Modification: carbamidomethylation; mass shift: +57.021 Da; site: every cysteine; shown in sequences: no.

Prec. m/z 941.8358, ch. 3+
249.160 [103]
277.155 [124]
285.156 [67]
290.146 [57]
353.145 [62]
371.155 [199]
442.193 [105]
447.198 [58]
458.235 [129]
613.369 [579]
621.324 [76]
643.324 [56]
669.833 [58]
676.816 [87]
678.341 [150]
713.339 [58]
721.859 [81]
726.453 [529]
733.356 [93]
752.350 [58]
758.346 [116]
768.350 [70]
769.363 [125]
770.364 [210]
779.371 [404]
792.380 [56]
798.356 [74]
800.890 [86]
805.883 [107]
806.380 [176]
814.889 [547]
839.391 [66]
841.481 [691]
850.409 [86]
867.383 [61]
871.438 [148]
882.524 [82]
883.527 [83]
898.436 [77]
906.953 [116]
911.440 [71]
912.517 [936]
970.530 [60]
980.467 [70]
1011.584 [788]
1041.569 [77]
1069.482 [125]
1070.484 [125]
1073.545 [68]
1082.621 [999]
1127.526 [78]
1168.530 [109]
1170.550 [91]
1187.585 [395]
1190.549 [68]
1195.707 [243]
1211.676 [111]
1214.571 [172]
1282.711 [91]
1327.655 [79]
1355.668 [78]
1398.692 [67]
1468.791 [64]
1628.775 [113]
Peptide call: YLLGNLHDFNPASDAIAVADLPLLDR [strong]
Monoisotopic mass: 2822.4603 Da
Mass error: +8.9 ppm
Ion assignments: y2 = 290.146, y5 = 613.369, y6 = 726.453, y7 = 841.481, y8 = 912.517, y9 = 1011.584, y10 = 1082.621, y11 = 1195.707, y14 = 1468.791, b2 = 277.155, b9 = 1073.545, b10 = 1187.585, b12 = 1355.668, b12^2 = 678.341, b13^2 = 721.859, b14^2 = 779.371, b15 = 1628.775, b15^2 = 814.889, b16^2 = 871.438, b17^2 = 906.953, b10-NH3 = 1170.550, b12-NH3^2 = 669.833, b13-NH3^2 = 713.339, b14-H2O^2 = 770.364, b15-H2O^2 = 805.883, b15-NH3^2 = 806.380, b17-NH3^2 = 898.436, a2 = 249.160, int(PASD) = 371.155, int(PASDA) = 442.193
Probable second peptide in the scan: ANVAEALSFIDIDSFDR (2+), giving b3 = 285.156, y7 = 867.383, y8 = 980.467, y10 = 1214.571, y11 = 1327.655, y12 = 1398.692

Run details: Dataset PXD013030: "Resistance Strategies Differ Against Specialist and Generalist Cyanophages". Recorded for this sample: organism: Synechococcus; treatment: cyanophage infection. Proteins were digested with trypsin. Setup: Q Exactive, HCD.